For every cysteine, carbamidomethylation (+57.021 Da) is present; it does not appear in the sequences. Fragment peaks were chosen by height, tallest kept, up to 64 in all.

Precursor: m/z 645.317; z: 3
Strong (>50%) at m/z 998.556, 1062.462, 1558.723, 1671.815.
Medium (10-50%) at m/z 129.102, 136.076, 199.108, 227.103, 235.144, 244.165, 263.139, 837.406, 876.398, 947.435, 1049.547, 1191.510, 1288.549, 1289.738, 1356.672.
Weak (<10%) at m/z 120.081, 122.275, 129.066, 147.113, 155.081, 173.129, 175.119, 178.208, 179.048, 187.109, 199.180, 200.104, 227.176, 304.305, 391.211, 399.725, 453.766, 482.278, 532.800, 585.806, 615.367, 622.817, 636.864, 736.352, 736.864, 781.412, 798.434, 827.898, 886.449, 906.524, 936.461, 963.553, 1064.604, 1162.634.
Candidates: {"YVISDGEGN(+0.98)SLPCPLRR": "high, 98%"}
Explained intensity: 54%
Cleavages seen: 8 of 16
Protein: Phosphatidylinositol-3-phosphatase SAC1 (LOC113494355, A0A7E5VJJ6)
Protein's organism: Trichoplusia ni
Order not shown by the fragments: Y1-V2, G6-E7, G8-N9, S10-L11, P12-R16
Peak annotations:
175.119: y1 +R
798.434: y6
399.725: y6++
998.556: y8 +SL
585.806: y10++ +GN(+0.98)
1356.672: y12 +GE
736.352: y13++ +D
1558.723: y14 +S
1671.815: y15 +I
263.139: b2 +YV
781.412: y6-NH3
391.211: y6-NH3++
827.898: y15-NH3++
235.144: a2
136.076: imm(Y)

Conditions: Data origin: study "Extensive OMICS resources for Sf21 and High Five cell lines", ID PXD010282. The study covers Spodoptera frugiperda and Trichoplusia ni. Sample details: strain: High Five; material: cells; extract: tryptic peptides, high pH reversed-phase prefractionated; method: MaxQuant Andromeda peak list, HCD FTMS. The digesting enzyme was trypsin. The peak lists were processed by MaxQuant, which moves fragments of known charge to their 1+ m/z.